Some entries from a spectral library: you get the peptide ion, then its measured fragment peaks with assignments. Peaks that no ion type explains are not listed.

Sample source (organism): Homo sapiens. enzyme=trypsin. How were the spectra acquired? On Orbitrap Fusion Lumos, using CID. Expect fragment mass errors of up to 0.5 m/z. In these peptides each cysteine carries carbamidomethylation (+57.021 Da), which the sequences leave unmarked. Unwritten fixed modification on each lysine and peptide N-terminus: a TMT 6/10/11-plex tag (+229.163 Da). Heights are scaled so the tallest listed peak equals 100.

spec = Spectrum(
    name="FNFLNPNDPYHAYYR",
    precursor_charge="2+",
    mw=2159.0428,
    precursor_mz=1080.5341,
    masses=[1783.7,1589.6,1588.7,1522.5,1451.6,1410.4,1409.5,1296.3,1295.4,1192.4,1191.4,1175.2,1174.4,970.3,969.3,952.2,911.9,866.3,865.3,848.3,837.4,795.0,751.3,709.2,638.3,610.3,572.2,501.1,491.2,377.1],
    heights=[3,1,2,4,1,2,9,4,17,16,73,1,5,20,100,3,2,5,24,1,2,2,11,2,7,3,2,2,3,1],
    assignment=["y14","b11 M+1","b11","y12","b10","y11 M+1","y11","y10 M+1","y10","b8 M+1","b8","b8-NH3 M+1","b8-NH3","y7 M+1","y7","y7-NH3","b13 2+","b5 M+1","b5","b5-NH3","a5","b11 2+","b4","y5","b3","a3","y4","y3","b2","b1"]
)
ID confidence: near certain, 99%

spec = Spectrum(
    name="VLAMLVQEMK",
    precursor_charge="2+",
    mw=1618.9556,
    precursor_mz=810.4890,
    masses=[1292.5,1291.5,1244.5,1179.5,1178.5,1114.4,1113.4,1108.4,1107.5,984.4,977.4,976.4,864.3,863.3,857.4,856.4,801.1,765.3,764.3,758.3,757.3,747.3,746.2,644.3,636.3,513.3,507.2,442.2,376.2,329.1,301.1],
    heights=[20,78,23,21,72,17,54,15,59,33,18,67,17,82,18,75,37,20,97,19,100,20,13,74,42,69,59,54,36,44,19],
    assignment=["y9 M+1","y9","b9","y8 M+1","y8","b8 M+1","b8","y7 M+1","y7","b7","y6 M+1","y6","y5 M+1","y5","b6 M+1","b6","precursor-H2O 2+","y4 M+1","y4","b5 M+1","b5","y4-NH3","y4-H2O","b4","y3","b3","y2","b2","y1","b1","a1"]
)
ID confidence: near certain, 99%

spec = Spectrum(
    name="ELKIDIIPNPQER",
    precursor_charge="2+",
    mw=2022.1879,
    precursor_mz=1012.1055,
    masses=[1849.8,1848.8,1664.9,1551.7,1495.7,1494.8,1284.6,1283.6,1255.7,1195.5,1194.5,1171.6,1170.6,1082.4,1081.4,1064.4,1058.5,1057.5,967.4,966.4,942.5,925.7,924.6,914.6,854.4,853.3,832.9,830.4,829.4,776.4,741.3,740.3,723.3,642.3,626.2,529.2,512.1,359.1],
    heights=[5,10,6,8,6,13,11,63,5,4,16,5,30,3,21,3,16,100,19,100,14,3,5,4,3,19,33,4,21,5,9,56,6,3,3,14,4,3],
    assignment=["b12 M+1","b12","y12","y11","b9 M+1","b9","b7 M+1","b7","a7","y10 M+1","y10","b6 M+1","b6","y9 M+1","y9","y9-NH3","b5 M+1","b5","y8 M+1","y8","b4","b4-H2O M+1","b4-H2O","a4","y7 M+1","y7","y12 2+","b3 M+1","b3","y11 2+","y6 M+1","y6","y6-NH3","b7 2+","y5-NH3","y4","y4-NH3","b1"]
)
ID confidence: near certain, 99%

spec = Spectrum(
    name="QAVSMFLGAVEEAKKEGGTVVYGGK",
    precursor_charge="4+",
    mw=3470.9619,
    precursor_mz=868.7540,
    masses=[1233.7,1169.8,1120.2,1067.5,1066.5,1055.5,1039.1,1015.3,1006.4,995.1,960.6,955.6,940.7,908.0,893.3,874.8,851.4,840.9,822.8,821.8,802.9,759.8,753.4,752.3,746.3,704.3,661.2,654.3,653.3,528.3,490.2,429.2],
    heights=[29,10,28,12,16,14,34,17,8,46,10,13,100,57,18,27,16,20,22,16,66,18,13,33,14,20,20,14,46,12,24,10],
    assignment=["y18 2+ or b10","y16 2+","y15 2+","y9 M+1","y9","y14 2+","y24 3+","y23 3+","b7","b22 3+","b14 2+","y12 2+","b21 3+","b20 3+","b6","b19 3+","y6","b18 3+","y18 3+","b17 3+","b16 3+","b15 3+","y5 M+1","y5","b5 or b12 2+","y14 3+","y13 3+","y4 M+1","y4","b3","y3","b2"]
)
ID confidence: near certain, 99%

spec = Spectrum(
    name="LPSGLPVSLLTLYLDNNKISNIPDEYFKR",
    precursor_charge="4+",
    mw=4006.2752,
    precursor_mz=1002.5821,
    masses=[1813.0,1811.9,1656.1,1458.1,1412.9,1350.8,1294.2,1222.6,1212.7,1184.5,1183.5,1156.3,1104.7,1098.7,984.7,980.5,972.2,971.4,962.4,934.8,893.4,863.5,732.8,698.3,697.3,592.3,486.3,397.7,343.2],
    heights=[7,9,19,15,12,15,37,100,29,16,20,25,38,30,10,9,8,31,11,14,8,7,70,13,44,10,27,6,18],
    assignment=["b15 M+1","b15","y24 2+ or b26-H2O 2+","y20 2+","b22 2+","y18 2+","y17 2+","y28 3+","y16 2+","y7 M+1","y7","y15 2+","y24 3+","y14 2+","y12 2+","b8","y5 M+1","y5","b8-H2O","y19 3+","b7","y17 3+","y14 3+","b5 M+1","b5","y7 2+","y5 2+","b6 2+","b1"]
)
ID confidence: near certain, 99%